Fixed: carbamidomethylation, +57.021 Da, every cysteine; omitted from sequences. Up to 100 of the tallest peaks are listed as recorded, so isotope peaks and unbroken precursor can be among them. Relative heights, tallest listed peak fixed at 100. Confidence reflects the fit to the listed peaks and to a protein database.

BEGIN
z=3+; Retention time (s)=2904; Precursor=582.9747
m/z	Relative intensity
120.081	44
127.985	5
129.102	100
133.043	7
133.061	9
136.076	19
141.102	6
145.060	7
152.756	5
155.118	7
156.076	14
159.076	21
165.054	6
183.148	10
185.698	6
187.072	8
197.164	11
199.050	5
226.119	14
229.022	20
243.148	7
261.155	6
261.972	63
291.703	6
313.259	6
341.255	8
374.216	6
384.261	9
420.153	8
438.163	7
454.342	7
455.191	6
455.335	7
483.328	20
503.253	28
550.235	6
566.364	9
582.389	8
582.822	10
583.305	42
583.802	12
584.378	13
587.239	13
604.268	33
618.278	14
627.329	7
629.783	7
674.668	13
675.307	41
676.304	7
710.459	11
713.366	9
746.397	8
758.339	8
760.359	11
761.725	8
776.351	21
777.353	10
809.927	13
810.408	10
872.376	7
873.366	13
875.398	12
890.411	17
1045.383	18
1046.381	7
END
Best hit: KVLLQQFNTGDERAQ
How sure: high, 99%
Molecular formula: C75H123N23O25
Explained intensity: 29%
Protein's organism: Homo sapiens
Measured neutral mass: 1745.902 Da
Identified fragments: 120.081 = immonium F; 675.307 = y6; 503.253 = y4; 776.351 = y7; 890.411 = y8; 618.278 = y5; 809.927 = y14^2; 873.366 = y8-NH3; 710.459 = b6; 777.353 = y7 isotope; 341.255 = b3; 758.339 = y7-H2O; 872.376 = y8-H2O; 676.304 = y6 isotope; 454.342 = b4; 291.703 = b5^2; 374.216 = y3; 313.259 = a3

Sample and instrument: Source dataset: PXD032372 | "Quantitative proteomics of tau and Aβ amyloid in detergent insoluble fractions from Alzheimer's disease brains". organism=Homo sapiens. The sample: material: frontal cortex; clinical group: Alzheimer's disease. Protein cleavage by Lys-N. Instrument and fragmentation method: Orbitrap Eclipse, HCD.